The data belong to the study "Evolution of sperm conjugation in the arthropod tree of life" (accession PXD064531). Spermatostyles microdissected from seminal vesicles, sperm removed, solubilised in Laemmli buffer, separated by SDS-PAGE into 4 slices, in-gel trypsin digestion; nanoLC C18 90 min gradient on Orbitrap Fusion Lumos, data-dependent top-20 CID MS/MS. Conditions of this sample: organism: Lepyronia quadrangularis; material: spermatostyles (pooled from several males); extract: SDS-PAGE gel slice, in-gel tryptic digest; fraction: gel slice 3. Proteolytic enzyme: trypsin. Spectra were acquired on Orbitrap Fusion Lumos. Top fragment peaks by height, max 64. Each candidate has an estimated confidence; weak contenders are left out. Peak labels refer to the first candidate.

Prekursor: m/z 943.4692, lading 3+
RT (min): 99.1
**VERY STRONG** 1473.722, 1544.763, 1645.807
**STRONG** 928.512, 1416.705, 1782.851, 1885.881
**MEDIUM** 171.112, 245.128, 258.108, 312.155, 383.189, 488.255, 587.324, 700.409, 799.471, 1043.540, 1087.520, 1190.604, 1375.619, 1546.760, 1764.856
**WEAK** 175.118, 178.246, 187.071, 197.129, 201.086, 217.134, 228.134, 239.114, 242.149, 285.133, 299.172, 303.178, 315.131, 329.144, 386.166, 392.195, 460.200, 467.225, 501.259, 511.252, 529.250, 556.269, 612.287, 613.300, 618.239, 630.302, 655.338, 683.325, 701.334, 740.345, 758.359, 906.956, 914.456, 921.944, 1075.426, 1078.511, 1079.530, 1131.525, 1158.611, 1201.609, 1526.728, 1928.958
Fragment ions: y1 +R 175.118, y3 +GA 303.178, y5 +GQ 488.255, y6 +V 587.324, y7 +L 700.409, y16 1645.807, y17 +H 1782.851, y20++ +PFF 1087.520, b2 +AV 171.112, b3 +A 242.149, b4 +G 299.172, b7 +EAG 556.269, b8 +V 655.338, y17-H2O 1764.856, y20-H2O++ 1078.511, int(VAG) 228.134, int(AGE) 258.108, int(GEAG) 315.131, int(AGEA) 329.144, int(PFF) 392.195, int(PFFH) 529.250
ID: AVAGEAGVPFFHAAGP(ox)EFDEILVGQGAR
Assignment confidence: outside chance
Other contenders: AVAGEAGVPFFH(ox)AAGPEFDEILVGQGAR [outside chance]
Neutral mass: 2827.386 Da